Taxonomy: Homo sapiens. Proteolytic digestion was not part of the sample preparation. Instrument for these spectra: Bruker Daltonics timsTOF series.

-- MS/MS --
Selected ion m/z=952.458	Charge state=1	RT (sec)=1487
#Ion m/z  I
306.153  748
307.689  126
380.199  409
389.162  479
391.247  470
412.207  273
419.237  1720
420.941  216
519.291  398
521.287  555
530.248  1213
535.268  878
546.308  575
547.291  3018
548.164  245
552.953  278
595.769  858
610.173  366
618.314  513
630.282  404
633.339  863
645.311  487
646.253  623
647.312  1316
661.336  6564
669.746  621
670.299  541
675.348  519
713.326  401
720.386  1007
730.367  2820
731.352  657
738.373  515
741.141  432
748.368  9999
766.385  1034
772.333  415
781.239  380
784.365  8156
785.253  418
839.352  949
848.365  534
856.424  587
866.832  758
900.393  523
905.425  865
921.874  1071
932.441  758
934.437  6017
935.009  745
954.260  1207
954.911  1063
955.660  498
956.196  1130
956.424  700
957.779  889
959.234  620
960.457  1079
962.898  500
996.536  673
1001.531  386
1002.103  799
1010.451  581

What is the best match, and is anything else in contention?
* PAHLQNSW: 99%

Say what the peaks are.
306.153 -> b3 | 391.247 -> a4 | 419.237 -> b4 | 547.291 -> b5 | 630.282 -> y5-NH3 | 633.339 -> a6 | 647.312 -> y5 | 661.336 -> b6 | 748.368 -> b7 | 784.365 -> y6 | 934.437 -> prec-H2O

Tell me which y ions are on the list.
y5 and y6.